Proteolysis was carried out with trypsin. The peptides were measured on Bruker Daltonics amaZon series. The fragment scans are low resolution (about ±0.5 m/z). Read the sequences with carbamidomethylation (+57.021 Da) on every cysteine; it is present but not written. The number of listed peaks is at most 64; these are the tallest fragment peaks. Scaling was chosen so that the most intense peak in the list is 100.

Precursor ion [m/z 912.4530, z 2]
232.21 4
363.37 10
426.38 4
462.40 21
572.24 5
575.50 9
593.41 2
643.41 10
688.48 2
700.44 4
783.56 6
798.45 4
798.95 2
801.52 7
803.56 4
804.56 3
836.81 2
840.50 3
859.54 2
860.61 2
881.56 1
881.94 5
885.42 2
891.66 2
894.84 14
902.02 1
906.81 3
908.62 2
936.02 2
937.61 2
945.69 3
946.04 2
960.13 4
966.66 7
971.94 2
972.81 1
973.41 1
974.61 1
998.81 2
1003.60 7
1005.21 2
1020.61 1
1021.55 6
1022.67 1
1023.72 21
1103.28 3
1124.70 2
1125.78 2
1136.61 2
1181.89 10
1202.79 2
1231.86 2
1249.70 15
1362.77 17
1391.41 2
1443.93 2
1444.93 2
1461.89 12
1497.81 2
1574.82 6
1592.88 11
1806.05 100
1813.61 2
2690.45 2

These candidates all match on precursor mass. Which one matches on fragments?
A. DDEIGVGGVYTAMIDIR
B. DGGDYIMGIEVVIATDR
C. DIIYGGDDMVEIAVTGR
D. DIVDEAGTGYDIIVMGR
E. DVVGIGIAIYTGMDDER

Pick D, DIVDEAGTGYDIIVMGR.

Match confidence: 99%
Ions assigned: y9 1023.72 | y4 462.40 | b13 1362.77 | b12 1249.70 | b14 1461.89 | b15 1592.88 | b6 643.41 | y11 1181.89 | y3 363.37 | y5 575.50 | b8 801.52 | y8 966.66 | b10-H2O 1003.60 | b8-H2O 783.56 | b10 1021.55 | b15-H2O 1574.82 | b5 572.24 | b7 700.44 | y15^2 798.45 | b4-NH3 426.38 | y2 232.21 | y7 803.56 | b9-H2O 840.50 | b11 1136.61 | b12-H2O 1231.86 | y6 688.48 | b14-H2O 1443.93 | b14-H2O iso1 1444.93 | b10 iso1 1022.67